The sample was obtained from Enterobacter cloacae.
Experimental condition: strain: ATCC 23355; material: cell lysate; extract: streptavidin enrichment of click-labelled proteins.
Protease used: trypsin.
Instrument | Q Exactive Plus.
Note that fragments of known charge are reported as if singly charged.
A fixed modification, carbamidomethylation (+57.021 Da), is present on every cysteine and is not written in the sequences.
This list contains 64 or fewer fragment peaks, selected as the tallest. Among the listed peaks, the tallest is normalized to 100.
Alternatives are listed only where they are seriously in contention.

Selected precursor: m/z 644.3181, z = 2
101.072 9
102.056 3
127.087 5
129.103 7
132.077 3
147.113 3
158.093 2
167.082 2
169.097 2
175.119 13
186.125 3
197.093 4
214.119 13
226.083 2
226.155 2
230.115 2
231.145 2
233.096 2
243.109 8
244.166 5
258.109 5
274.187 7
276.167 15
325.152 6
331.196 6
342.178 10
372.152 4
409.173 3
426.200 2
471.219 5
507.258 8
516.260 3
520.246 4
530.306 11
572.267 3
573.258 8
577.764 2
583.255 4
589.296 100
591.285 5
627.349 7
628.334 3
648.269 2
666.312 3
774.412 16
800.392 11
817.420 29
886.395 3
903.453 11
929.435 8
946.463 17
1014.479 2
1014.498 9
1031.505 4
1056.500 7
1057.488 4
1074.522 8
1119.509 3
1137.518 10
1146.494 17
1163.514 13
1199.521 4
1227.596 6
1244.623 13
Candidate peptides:
1) VNQEGK[Carbamyl]PSETR (confidence 90%)
Modified residues: carbamylation on K6 | Theoretical neutral mass: 1286.6215 Da | Precursor error: +0.1 ppm | Intensity explained: 56% | Precursor neutral mass: 1286.622 Da | Residues the ladder does not order: V1-N2, G5-K6, P7-E9
Fragment ions: 589.30 [y5]; 817.42 [y7]; 946.46 [y8]; 276.17 [y2]; 175.12 [y1]; 214.12 [b2]; 800.39 [y7-NH3]; 342.18 [b3]; 101.07 [immonium Q]; 243.11 [internal-NQ]; 1074.52 [y9]; 929.44 [y8-NH3]; 1056.50 [y9-H2O]; 325.15 [b3-NH3]; 258.11 [internal-QE]; 471.22 [b4]; 1057.49 [y9-NH3]; 197.09 [b2-NH3]; 372.15 [internal-NQE]; 186.13 [a2]; 572.27 [y5-NH3]; 102.06 [immonium E]; 230.12 [internal-QE-CO]; 158.09 [y1-NH3]